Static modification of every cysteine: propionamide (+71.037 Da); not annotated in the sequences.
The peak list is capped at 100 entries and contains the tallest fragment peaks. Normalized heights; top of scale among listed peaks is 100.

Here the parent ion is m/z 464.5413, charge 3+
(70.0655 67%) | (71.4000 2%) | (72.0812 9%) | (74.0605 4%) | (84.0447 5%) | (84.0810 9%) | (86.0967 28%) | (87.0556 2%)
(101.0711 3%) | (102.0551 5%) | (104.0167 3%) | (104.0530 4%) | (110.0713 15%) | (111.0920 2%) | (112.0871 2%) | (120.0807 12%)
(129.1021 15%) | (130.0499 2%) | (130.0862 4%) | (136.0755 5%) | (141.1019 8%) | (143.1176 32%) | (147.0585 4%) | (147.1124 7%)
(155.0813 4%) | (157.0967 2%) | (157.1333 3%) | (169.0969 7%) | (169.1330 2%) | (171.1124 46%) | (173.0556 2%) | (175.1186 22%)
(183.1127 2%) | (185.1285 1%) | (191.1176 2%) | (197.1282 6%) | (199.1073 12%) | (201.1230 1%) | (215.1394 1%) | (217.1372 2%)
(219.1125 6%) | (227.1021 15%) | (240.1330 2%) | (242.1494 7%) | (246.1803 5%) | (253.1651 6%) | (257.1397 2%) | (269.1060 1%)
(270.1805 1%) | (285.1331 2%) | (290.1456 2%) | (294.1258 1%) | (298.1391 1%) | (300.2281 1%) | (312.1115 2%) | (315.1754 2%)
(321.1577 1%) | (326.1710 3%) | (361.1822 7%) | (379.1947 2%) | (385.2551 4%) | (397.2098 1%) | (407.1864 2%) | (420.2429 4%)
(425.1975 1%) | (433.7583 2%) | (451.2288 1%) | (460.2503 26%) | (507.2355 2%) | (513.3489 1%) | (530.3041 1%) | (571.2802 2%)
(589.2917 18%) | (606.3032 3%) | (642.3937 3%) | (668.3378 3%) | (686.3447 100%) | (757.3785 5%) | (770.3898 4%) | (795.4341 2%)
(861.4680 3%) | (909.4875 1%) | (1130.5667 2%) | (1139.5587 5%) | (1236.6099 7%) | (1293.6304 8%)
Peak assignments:
147.11,y1
74.06,y1(2+)
321.16,y2
312.11,b2
425.20,b3
407.19,b6(2+)
129.10,y1-18
130.09,y1-17
84.04,imm. E-18
84.08,imm. K-17
86.10,imm. L/I
102.06,imm. E
110.07,imm. H
Ranked matches:
* HCLLTCEECK, 90%
Mods: only the fixed ones; Intensity explained: 15%; Backbone bonds with an ion: 5 of 9; Protein: OCIA domain-containing protein 2 (OCIAD2, Q56VL3); Species: Homo sapiens; Neutral mass: 1390.602 Da; Order not shown by the fragments: H1-C2, L4-C6
Likely also present: GLAPEVADR [z=2] - b2 171.11, y1 175.12, b3 242.15, y2 290.15, y3 361.18, y4 460.25, y5 589.29, y6 686.34, y7 757.38

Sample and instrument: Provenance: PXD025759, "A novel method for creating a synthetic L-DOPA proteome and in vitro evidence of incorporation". In terms of species, the sample is from Homo sapiens. Experimental condition: strain: SH-SY5Y; material: cell lysate tryptic digest (pooled, untreated cells); treatment: none (unconverted control digest); dose: none. Proteolysis was carried out with trypsin. Recorded on Q Exactive.